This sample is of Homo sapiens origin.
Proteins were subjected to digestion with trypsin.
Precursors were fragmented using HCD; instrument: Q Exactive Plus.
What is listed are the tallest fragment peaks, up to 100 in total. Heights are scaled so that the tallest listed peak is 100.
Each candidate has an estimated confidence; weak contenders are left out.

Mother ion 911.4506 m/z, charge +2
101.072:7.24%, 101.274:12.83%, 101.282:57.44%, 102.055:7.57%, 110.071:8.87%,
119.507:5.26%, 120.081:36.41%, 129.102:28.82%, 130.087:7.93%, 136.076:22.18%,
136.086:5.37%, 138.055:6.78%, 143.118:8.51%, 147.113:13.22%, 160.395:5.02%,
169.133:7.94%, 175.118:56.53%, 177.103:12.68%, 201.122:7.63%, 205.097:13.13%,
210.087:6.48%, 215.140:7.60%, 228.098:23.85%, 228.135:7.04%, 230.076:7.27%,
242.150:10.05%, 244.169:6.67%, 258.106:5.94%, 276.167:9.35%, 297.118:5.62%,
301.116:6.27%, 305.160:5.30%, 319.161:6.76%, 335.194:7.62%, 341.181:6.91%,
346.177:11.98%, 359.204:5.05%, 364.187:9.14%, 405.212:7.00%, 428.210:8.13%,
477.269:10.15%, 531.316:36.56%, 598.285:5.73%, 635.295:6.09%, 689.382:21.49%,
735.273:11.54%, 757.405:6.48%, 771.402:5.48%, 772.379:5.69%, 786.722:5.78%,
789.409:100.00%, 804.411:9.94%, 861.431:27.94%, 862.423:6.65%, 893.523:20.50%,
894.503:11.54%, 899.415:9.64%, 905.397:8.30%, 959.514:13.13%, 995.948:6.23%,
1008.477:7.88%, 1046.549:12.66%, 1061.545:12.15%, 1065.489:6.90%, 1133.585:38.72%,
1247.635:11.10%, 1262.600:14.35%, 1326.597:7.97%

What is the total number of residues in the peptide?
Residue count: 17.

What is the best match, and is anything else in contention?
GFLNQESSGIPSSLETR - secure

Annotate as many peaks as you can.
175.118 = y1 +R, 276.167 = y2 +T, 405.212 = y3 +E, 789.409 = y7, 959.514 = y9 +GI, 1046.549 = y10 +S, 1133.585 = y11 +S, 205.097 = b2 +GF, 771.402 = y7-H2O, 772.379 = y7-NH3, 177.103 = a2, 101.072 = Imm-Q, 102.055 = Imm-E, 120.081 = Imm-F

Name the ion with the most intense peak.
Assignment for m/z 789.409: y7, i.e. the last 7 residues (PSSLETR), charge 1+.

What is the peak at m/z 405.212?
Peak at m/z 405.212, assigned y3: the last 3 residues (ETR), charge 1+.

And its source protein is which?
Polyunsaturated fatty acid lipoxygenase ALOX15B (ALOX15B, O15296), residues 519 to 535.

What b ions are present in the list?
b2.